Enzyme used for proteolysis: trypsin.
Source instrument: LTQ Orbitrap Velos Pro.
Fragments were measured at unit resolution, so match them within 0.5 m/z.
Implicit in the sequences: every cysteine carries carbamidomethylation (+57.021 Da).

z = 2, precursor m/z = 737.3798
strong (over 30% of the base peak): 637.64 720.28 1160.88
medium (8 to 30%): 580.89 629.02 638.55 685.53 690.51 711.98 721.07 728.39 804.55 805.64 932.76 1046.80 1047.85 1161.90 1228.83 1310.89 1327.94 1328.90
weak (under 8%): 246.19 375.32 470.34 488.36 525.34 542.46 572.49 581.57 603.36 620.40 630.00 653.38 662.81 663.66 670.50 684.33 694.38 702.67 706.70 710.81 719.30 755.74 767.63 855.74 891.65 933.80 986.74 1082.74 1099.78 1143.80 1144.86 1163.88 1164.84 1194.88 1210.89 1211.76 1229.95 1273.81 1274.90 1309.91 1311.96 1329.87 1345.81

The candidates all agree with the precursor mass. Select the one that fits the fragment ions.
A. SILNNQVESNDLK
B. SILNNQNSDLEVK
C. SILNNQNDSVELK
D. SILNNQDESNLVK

Option B. Ion types: b and y; matched: 12 for A, 18 for B, 13 for C and 12 for D.

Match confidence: 0.99
Fragment annotation: 637.64: y11++, 1160.88: y10, 1046.80: y9, 804.55: y7, 728.39: p-H2O++, 932.76: y8, 690.51: y6, 1161.90: y10 isotope, 1310.89: b12-NH3, 1047.85: y9 isotope, 1228.83: b11, 1327.94: b12, 805.64: y7 isotope, 1328.90: b12 isotope, 580.89: y10++, 375.32: y3, 488.36: y4, 1211.76: b11-NH3, 670.50: b6, 767.63: b7-NH3, 1099.78: b10, 1273.81: y11, 1082.74: b10-NH3, 986.74: b9, 933.80: y8 isotope, 1311.96: b12-NH3 isotope, 1229.95: b11 isotope, 1143.80: y10-NH3, 1144.86: y10-NH3 isotope, 1210.89: b11-H2O, 525.34: b5-NH3, 542.46: b5, 1309.91: b12-H2O